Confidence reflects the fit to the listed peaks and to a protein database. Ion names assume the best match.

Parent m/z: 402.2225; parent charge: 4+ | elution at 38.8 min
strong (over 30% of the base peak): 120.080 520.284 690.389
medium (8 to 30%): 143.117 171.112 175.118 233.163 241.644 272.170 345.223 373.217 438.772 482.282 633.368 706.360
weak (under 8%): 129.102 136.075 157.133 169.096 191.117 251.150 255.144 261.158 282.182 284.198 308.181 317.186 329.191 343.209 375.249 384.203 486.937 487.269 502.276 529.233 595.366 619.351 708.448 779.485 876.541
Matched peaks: 175.12 = y1+ | 345.22 = y3+ | 482.28 = y4+ | 241.64 = y4++ | 595.37 = y5+ | 708.45 = y6+ | 779.49 = y7+ | 876.54 = y8+ | 438.77 = y8++ | 486.94 = y13+++ | 191.12 = a2+ | 282.18 = LPA internal | 120.08 = imm F | 487.27 = y13+++ 13C
Possible peptides:
  FATC[Carbamidomethyl]HLPALIHVAR (99%)
Molecular formula: C73H116N22O17S | Monoisotopic mass: 1604.8610 Da | Precursor error: -0.0 ppm | Bonds covered: 8 of 13 | Protein match: FANCD2 (fcd-2, Q9U2H4) | Position in protein: 480-493

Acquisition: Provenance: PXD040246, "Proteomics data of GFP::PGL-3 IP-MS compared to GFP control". The sample was taken from Caenorhabditis elegans. Enzymatic digestion was performed using trypsin. Peptides were fragmented with HCD and the spectra were recorded on Orbitrap Exploris 480.